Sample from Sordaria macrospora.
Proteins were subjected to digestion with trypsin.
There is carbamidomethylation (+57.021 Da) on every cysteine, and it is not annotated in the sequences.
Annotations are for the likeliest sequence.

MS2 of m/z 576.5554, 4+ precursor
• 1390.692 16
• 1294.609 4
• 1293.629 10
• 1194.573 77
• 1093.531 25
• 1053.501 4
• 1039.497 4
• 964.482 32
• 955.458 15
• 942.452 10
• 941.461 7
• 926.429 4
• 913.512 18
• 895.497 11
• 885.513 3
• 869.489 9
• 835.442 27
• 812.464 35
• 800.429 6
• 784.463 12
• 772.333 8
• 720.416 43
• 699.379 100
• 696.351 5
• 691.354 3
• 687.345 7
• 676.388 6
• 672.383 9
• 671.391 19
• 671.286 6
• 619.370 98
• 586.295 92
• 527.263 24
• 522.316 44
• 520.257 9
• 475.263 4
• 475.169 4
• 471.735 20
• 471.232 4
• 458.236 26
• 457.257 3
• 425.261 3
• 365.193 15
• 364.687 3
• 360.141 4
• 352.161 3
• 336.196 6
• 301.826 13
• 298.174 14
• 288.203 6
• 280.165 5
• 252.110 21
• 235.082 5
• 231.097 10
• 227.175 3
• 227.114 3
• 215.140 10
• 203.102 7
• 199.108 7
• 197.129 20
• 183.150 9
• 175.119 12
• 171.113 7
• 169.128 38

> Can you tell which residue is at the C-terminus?
It is arginine (R).

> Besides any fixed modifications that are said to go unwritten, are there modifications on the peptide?
None to report.

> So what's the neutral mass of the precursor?
Neutral mass = 4 × (m/z − 1.00728) = 2302.192 Da.

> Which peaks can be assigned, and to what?
699.379 -> b(6), 619.370 -> y(5), 586.295 -> b(5), 1194.573 -> y(10), 522.316 -> y(4), 720.416 -> y(6), 812.464 -> b(7), 964.482 -> y(8), 835.442 -> y(7), 458.236 -> b(4), 1093.531 -> y(9), 197.129 -> int(PV), 913.512 -> b(8), 1390.692 -> y(12), 298.174 -> int(TPV), 784.463 -> a(7), 175.119 -> y(1), 895.497 -> b(8)-H2O, 231.097 -> int(TE), 215.140 -> int(LT), 203.102 -> int(TE-CO), 171.113 -> int(TP-CO), 199.108 -> int(TP), 687.345 -> y(12)-NH3²⁺, 671.286 -> int(PVTEED), 288.203 -> y(2), 280.165 -> int(TPV-H2O), 475.169 -> int(TEED), 360.141 -> int(TEE), 425.261 -> y(3), 885.513 -> a(8), 457.257 -> b(8)²⁺, 227.175 -> int(IL), 227.114 -> b(2)-NH3

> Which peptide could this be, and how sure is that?
#1 SRVDQILTPVTEEDTPPHLR: confident

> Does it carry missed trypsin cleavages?
1 in total, after R2.

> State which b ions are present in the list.
b4, b5, b6, b7 and b8.

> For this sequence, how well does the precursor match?
Calc. m/z 576.5552, error +0.3 ppm.